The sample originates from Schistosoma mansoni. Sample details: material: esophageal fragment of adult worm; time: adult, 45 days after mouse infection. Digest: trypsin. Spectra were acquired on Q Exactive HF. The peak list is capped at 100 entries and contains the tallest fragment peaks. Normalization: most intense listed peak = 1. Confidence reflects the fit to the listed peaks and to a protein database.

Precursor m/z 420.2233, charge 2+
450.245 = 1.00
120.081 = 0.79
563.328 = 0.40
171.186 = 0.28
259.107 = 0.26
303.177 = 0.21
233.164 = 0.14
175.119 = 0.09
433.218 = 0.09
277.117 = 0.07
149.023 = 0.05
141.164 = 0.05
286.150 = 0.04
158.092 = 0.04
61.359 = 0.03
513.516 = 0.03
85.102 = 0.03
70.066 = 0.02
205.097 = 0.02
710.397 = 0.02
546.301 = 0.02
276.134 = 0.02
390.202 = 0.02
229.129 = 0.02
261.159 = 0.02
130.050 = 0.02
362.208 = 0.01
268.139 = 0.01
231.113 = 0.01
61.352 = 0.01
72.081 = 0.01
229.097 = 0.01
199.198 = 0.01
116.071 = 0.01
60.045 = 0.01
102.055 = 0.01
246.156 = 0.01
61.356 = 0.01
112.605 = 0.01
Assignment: (ac)-SFLFGAR
Estimated confidence: 0.99
Modified residues: acetylation on the N-terminus
Chemical formula: C40H58N10O10
Calculated monoisotopic mass: 838.4337 Da
Precursor mass error: -2.0 ppm
Share of listed intensity explained: 85%
Bonds covered: 6 of 6
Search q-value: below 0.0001
Observed mass: 838.432 Da
Ions assigned: {"S immonium": 60.045, "a1": 102.055, "F immonium": 120.081, "b1": 130.050, "y1-17": 158.092, "y1": 175.119, "int FG": 205.097, "y2-17": 229.129, "int FL-28": 233.164, "y2": 246.156, "b2-18": 259.107, "int FL": 261.159, "int FGA": 276.134, "b2": 277.117, "y3-17": 286.150, "y3": 303.177, "a3": 362.208, "b3": 390.202, "y4-17": 433.218, "y4": 450.245, "y5-17": 546.301, "y5": 563.328, "y6": 710.397}